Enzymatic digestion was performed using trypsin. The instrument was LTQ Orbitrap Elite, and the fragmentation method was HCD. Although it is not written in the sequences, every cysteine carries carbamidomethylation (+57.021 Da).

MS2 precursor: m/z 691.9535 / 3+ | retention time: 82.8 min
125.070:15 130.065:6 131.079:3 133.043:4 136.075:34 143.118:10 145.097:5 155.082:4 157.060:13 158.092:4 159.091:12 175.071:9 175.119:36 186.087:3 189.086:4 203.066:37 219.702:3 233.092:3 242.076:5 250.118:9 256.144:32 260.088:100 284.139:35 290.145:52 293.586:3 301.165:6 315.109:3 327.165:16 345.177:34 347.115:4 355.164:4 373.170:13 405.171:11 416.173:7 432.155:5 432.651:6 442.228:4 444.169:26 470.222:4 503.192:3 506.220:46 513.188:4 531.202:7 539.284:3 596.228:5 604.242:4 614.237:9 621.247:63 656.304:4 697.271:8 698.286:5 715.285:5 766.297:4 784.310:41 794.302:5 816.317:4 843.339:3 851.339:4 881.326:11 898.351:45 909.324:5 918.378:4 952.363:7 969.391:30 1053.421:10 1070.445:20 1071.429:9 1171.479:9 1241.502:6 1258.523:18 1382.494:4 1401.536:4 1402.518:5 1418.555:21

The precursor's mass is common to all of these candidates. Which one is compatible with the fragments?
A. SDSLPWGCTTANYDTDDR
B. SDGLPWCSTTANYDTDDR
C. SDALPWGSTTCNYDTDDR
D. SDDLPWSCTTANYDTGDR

SDGLPWCSTTANYDTDDR, choice B.

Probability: 99%
Fragment ions:
b3	260.09
y5	621.25
y2	290.15
y4	506.22
y7	898.35
y6	784.31
b2	203.07
y1	175.12
internal-PW	284.14
imm(Y)	136.08
a4	345.18
internal-PW-CO	256.14
y8	969.39
internal-PWC	444.17
y12	1418.56
y9	1070.45
y11	1258.52
b4	373.17
imm(W)	159.09
y3	405.17
y7-NH3	881.33
y9-NH3	1053.42
a2	175.07
y10	1171.48
y8-NH3	952.36
internal-PWCS	531.20
y11-NH3	1241.50
b3-H2O	242.08
y13-NH3 2+	794.30
y12-NH3	1401.54
y14 2+	851.34
a5	442.23
b5	470.22
b6	656.30
internal-WC	347.12
imm(C(cam))	133.04
y1-NH3	158.09
y6-H2O	766.30
internal-ST	189.09
b4-H2O	355.16
internal-AN	186.09